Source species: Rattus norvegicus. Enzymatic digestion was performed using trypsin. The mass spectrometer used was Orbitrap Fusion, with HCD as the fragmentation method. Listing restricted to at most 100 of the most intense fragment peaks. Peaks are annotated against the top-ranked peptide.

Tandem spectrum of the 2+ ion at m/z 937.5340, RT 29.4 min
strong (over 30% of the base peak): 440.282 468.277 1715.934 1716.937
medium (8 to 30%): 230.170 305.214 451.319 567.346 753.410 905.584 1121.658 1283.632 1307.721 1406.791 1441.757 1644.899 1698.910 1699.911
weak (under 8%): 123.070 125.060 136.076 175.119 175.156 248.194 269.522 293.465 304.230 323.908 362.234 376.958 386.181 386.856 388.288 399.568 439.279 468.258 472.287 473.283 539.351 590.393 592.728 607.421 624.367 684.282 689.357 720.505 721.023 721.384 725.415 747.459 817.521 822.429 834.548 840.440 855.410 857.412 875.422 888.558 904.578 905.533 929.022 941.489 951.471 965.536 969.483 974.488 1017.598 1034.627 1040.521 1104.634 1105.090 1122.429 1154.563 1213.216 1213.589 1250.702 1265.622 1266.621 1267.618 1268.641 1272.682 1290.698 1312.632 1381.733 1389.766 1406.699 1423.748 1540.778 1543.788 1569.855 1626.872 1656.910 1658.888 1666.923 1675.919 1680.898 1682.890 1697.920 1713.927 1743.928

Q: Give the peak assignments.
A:
ion	m/z
y1	451.319
y2	607.421
y3	720.505
y4	834.548
y5	905.584
y6	1034.627
y7	1121.658
y8	1250.702
y9	1307.721
y10	1406.791
b1	468.277
b2	567.346
b3	624.367
b4	753.410
b5	840.440
b6	969.483
b7	1040.521
b8	1154.563
b10	1423.748
y2-17	590.393
y4-17	817.521
y5-17	888.558
y6-17	1017.598
y7-17	1104.634
y9-17	1290.698
y10-17	1389.766
b5-18	822.429
b6-18	951.471
a1	440.282
a2	539.351
a4	725.415
a6	941.489
prec-17^2	929.022
Imm-Y	136.076
whole tag	305.214

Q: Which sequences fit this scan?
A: [+304.2071]-YVGESEANIRK[+304.2071] [0.99]

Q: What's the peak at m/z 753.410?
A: You are looking at b4 at m/z 753.410, which corresponds to the first 4 residues (YVGE), charge 1+.

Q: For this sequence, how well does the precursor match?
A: The theoretical value, m/z 937.5350, yields a relative error of -1.1 ppm.

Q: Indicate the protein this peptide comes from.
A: Vesicle-fusing ATPase (Nsf, Q9QUL6), residues 294 to 304.